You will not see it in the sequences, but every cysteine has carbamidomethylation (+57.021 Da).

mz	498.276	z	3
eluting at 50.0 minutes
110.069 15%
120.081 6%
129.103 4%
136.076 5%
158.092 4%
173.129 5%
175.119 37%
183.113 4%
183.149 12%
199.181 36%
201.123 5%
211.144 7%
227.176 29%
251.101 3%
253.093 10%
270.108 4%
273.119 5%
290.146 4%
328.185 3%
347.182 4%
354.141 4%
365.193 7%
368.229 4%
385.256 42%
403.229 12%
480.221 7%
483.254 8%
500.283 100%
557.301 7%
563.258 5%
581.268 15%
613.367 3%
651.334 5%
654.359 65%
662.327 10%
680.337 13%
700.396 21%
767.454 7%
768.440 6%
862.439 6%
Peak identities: 175.12 -> y_1 +R, 290.15 -> y_2 +D, 403.23 -> y_3 +L, 500.28 -> y_4 +P, 613.37 -> y_5 +L, 700.40 -> y_6 +S, 365.19 -> b_3 +NLH, 480.22 -> b_4 +D, 581.27 -> b_5 +T, 680.34 -> b_6 +V, 158.09 -> y_1-NH3, 273.12 -> y_2-NH3, 483.25 -> y_4-NH3, 347.18 -> b_3-H2O, 563.26 -> b_5-H2O, 662.33 -> b_6-H2O, 862.44 -> b_8-H2O, 173.13 -> internal TV-CO, 183.11 -> internal TV-H2O, 183.15 -> internal LP-CO, 201.12 -> internal TV, 211.14 -> internal LP, 253.09 -> internal HD, 354.14 -> internal HDT, 110.07 -> immonium H
Peptide: NLHDTVLSLPLDR (confidence 99%)
Modified residues: none; Formula: C65H109N19O21; Calculated monoisotopic mass: 1491.8045 Da; Explained intensity: 59%; Cleavages seen: 10 of 12; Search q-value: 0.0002; From protein: TatD family hydrolase (TPE_0558, S6A817); Measured neutral mass: 1491.806 Da; Stretches of unproven order: N1-H3

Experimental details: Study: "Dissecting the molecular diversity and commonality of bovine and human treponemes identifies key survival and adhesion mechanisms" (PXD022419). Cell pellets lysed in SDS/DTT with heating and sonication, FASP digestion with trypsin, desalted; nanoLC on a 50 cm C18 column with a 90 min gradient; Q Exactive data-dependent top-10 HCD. Recorded for this sample: organism: Treponema pedis; material: cell pellet. Protease: trypsin. Tandem mass spectra were obtained on Q Exactive.